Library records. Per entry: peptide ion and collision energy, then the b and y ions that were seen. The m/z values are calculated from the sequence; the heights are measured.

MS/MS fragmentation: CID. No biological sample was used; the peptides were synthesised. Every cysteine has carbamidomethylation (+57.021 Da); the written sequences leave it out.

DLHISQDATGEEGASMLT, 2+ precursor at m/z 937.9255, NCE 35
364.190 20 y3
366.177 30 b3
451.222 40 y4
479.261 40 b4
491.235 10 b9++
519.746 30 b10++
566.293 20 b5
579.281 40 y6
648.789 20 b12++
677.299 30 b13++
694.352 60 b6
708.323 80 y7
712.818 50 b14++
756.334 90 b15++
809.379 70 b7
821.854 270 b16++
823.870 70 y16++
837.366 80 y8
878.396 999 b17++
880.416 529 b8
894.387 140 y9
981.464 110 b9
995.435 60 y10
1038.485 20 b10
1066.472 30 y11
1167.528 130 b11
1181.499 40 y12
1296.570 110 b12
1309.558 30 y13
1353.592 30 b13
1396.590 30 y14
1424.629 150 b14
1511.661 50 b15
1642.701 40 b16

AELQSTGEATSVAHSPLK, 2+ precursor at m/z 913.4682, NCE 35
314.171 40 b3
357.250 210 y3
442.230 70 b4
444.282 350 y4
505.785 20 y10++
529.262 60 b5
570.306 20 y11++
581.341 210 y5
598.817 20 y12++
630.309 30 b6
649.341 20 y13++
652.378 559 y6
687.331 30 b7
692.857 210 y14++
751.446 160 y7
756.886 260 y15++
813.428 999 y16++
816.373 110 b8
838.478 430 y8
840.415 90 b17++
877.950 70 y17++
887.411 100 b9
939.526 539 y9
988.458 90 b10
1010.563 659 y10
1075.490 20 b11
1139.605 230 y11
1174.559 40 b12
1196.627 859 y12
1245.596 60 b13
1297.675 390 y13
1382.655 400 b14
1384.707 699 y14
1469.687 250 b15
1512.765 60 y15
1625.849 20 y16
1679.823 30 b17

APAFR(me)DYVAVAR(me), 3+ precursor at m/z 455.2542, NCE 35
169.097 75 b2
215.642 50 y4++
260.172 125 y2
265.176 25 y5++
279.163 50 b5++
336.677 25 b6++
359.240 250 y3
404.222 100 y7++
418.208 225 b7++
430.277 850 y4
467.743 300 b8++
489.280 100 y8++
503.261 150 b9++
529.346 125 y5
552.795 75 b10++
557.319 25 b5
562.814 275 y9++
598.333 999 y10++
646.859 275 y11++
692.409 50 y6
835.410 50 b7
934.478 25 b8

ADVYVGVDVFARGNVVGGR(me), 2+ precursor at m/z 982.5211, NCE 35
402.246 10 y4
449.203 20 b4
548.271 20 b5
573.331 460 y11++
605.293 10 b6
615.357 10 y6
630.844 30 y12++
672.379 70 y7
680.378 20 y13++
708.889 20 y14++
758.423 40 y15++
819.388 10 b8
839.955 30 y16++
889.489 999 y17++
899.517 10 y9
918.457 40 b9
947.003 20 y18++
1046.585 10 y10
1145.654 30 y11
1292.663 30 b12
1463.728 10 b14
1562.796 20 b15
1661.865 20 b16
1775.907 30 b18

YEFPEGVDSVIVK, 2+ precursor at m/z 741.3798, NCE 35
293.113 310 b2
359.265 20 y3
440.182 210 b3
521.793 210 y10++
545.366 20 y5
595.327 999 y11++
660.393 140 y6
666.277 70 b5
723.298 210 b6
759.461 20 y7
816.483 80 y8
822.367 60 b7
937.394 20 b8
945.525 60 y9
1024.426 20 b9
1042.578 939 y10
1123.494 20 b10
1189.646 240 y11
1236.578 40 b11
1335.647 30 b12